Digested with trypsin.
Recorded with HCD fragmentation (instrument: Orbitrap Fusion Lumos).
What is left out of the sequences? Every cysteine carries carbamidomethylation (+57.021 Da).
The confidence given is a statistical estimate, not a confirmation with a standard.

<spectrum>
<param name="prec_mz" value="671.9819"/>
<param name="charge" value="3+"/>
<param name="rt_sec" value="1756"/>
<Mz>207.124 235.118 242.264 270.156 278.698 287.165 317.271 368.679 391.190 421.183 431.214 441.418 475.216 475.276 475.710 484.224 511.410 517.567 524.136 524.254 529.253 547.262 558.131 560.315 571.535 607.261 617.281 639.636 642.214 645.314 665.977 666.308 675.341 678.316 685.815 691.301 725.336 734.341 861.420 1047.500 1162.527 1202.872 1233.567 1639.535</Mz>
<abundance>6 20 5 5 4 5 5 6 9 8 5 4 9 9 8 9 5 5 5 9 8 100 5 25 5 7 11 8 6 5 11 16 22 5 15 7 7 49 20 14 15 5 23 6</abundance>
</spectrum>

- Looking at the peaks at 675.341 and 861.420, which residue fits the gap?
  A residue mass of 186.079, that of tryptophan (W), matches the observed gap of 186.079.

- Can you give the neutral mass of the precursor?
  The m/z less the proton mass (1.00728), all multiplied by 3, is 2012.924 Da.

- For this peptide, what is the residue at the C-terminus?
  That is arginine (R).

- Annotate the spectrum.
  560.315 = y4, 675.341 = y5 +D, 861.420 = y6 +W, 431.214 = y6²⁺, 1047.500 = y7 +W, 524.254 = y7²⁺, 1162.527 = y8 +D, 1233.567 = y9 +A, 617.281 = y9²⁺, 685.815 = y10²⁺ +H, 734.341 = y11²⁺ +P, 547.262 = b4, 391.190 = b6²⁺ +PH, 484.224 = b8²⁺ +AD, 725.336 = y11-H2O²⁺, 529.253 = b4-H2O, 475.216 = b8-H2O²⁺, 475.710 = b8-NH3²⁺, 665.977 = p-H2O³⁺, 666.308 = p-NH3³⁺, 207.124 = int(PH-CO), 235.118 = int(PH), 421.183 = int(DPHA), 607.261 = int(PHADW)

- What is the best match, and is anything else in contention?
  QFRDPHADWWDKQER [99%]

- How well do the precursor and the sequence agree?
  Calc. m/z 671.9820, error -0.1 ppm.